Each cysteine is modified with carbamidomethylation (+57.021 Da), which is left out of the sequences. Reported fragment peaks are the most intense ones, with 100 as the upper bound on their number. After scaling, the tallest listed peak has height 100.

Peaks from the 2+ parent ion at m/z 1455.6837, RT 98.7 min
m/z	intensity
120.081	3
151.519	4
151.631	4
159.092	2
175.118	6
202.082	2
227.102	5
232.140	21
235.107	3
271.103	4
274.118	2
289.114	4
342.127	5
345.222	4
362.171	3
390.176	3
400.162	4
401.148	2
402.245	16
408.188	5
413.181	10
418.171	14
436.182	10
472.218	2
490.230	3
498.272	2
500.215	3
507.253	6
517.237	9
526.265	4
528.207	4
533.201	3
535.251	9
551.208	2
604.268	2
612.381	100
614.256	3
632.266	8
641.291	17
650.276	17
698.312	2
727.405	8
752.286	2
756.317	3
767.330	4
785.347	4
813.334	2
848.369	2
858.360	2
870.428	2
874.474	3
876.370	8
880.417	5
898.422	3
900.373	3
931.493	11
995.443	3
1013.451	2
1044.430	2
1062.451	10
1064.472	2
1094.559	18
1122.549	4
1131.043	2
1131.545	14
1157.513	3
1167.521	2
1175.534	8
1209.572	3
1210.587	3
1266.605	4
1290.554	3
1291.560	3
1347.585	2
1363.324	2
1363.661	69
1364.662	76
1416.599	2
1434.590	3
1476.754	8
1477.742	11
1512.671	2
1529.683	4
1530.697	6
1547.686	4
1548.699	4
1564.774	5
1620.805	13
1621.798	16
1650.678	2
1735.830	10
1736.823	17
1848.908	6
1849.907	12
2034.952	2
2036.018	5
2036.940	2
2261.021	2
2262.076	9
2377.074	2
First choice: SGGSFVDPEWLDGSLPGDYGFDPLGLGR - 99%
PTMs: none
Monoisotopic mass: 2909.3508 Da
Mass error: +0.7 ppm
Protein: Chlorophyll a-b binding protein, chloroplastic (AXG93_3457s1140, A0A176VZD6)
Location: 74-101
Measured neutral mass: 2909.353 Da
Matched peaks:
- y1, 175.118
- y2, 232.140
- y3, 345.222
- y4, 402.245
- y6, 612.381
- y7, 727.405
- y8, 874.474
- y9, 931.493
- y10, 1094.559
- y11, 1209.572
- y12, 1266.605
- y13, 1363.661
- y14, 1476.754
- y16, 1620.805
- y17, 1735.830
- y18, 1848.908
- y21++, 1131.043
- b3, 202.082
- b4, 289.114
- b5, 436.182
- b6, 535.251
- b7, 650.276
- b9, 876.370
- b10, 1062.451
- b11, 1175.534
- b12, 1290.554
- b13, 1347.585
- b15, 1547.686
- b4-H2O, 271.103
- b5-H2O, 418.171
- b6-H2O, 517.237
- b7-H2O, 632.266
- b9-H2O, 858.360
- b10-H2O, 1044.430
- b11-H2O, 1157.513
- b14-H2O, 1416.599
- b15-H2O, 1529.683
- a5, 408.188
- a6, 507.253
- int(PE), 227.102
- int(SF), 235.107
- int(DPE), 342.127
- int(FVD), 362.171
- int(PEW), 413.181
- int(WLDG), 472.218
- int(PEWL), 526.265
- int(DPEW), 528.207
- int(PEWLD), 641.291
- int(PEWLDG), 698.312
- F immonium, 120.081
- W immonium, 159.092
- b12 iso1, 1291.560
- y13 iso1, 1364.662
- b15-H2O iso1, 1530.697
- b15 iso1, 1548.699
- y16 iso1, 1621.798
- y17 iso1, 1736.823
- y18 iso1, 1849.907

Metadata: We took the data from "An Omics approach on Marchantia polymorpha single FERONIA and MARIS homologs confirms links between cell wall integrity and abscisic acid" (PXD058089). The analysed material came from Marchantia polymorpha. Conditions of this sample: run type: fraction series; material: thallus with rhizoids; pooled conditions: Tak-1, Tak-2, Mpfer-1, Mpmri-1; extract: strong cation exchange fractionation; fraction: SCX fraction 8. Digestion of the proteins employed trypsin. Acquired on Q Exactive Plus with HCD.